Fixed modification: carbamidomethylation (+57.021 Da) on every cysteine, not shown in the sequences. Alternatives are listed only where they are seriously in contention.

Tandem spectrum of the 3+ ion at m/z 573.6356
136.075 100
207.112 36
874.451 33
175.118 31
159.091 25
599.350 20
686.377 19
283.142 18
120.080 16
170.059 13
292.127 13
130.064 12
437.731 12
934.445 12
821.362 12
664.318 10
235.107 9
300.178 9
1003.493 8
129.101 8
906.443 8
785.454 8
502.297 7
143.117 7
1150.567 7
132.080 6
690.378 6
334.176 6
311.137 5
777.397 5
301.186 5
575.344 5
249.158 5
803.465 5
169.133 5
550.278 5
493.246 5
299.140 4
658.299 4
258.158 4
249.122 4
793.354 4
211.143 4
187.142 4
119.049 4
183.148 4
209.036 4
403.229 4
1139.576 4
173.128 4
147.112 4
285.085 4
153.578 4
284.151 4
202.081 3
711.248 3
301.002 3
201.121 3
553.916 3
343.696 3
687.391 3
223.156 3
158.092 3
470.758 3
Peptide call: EMRPGSYLVSPVLDR
Reliability: high, 90%
Close rivals: none in contention
Mods: none
Molecular formula: C75H123N21O23S
Calculated monoisotopic mass: 1717.8821 Da
Mass error: +1.6 ppm
Bond coverage: 8 of 14
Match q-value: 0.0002
Residues the ladder does not order: E1-S6, L13-D14
Peak labels:
  136.075 immonium Y
  158.092 y1-NH3
  175.118 y1
  300.178 y5++
  343.696 y6++
  403.229 y3
  502.297 y4
  599.350 y5
  658.299 b6
  686.377 y6
  785.454 y7
  821.362 b7
  906.443 a8
  934.445 b8
Apparently also in the isolation window: AYGLYFEPLNCSKR (3+, m/z 573.28): b2 235.107, b3 292.127, y4 550.278, y5 664.318, y6 777.397, y7 874.451, y8 1003.493, y9 1150.567

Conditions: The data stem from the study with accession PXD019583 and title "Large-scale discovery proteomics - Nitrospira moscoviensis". The material is from Nitrospira moscoviensis. Protease: trypsin. Instrument of acquisition: Q Exactive.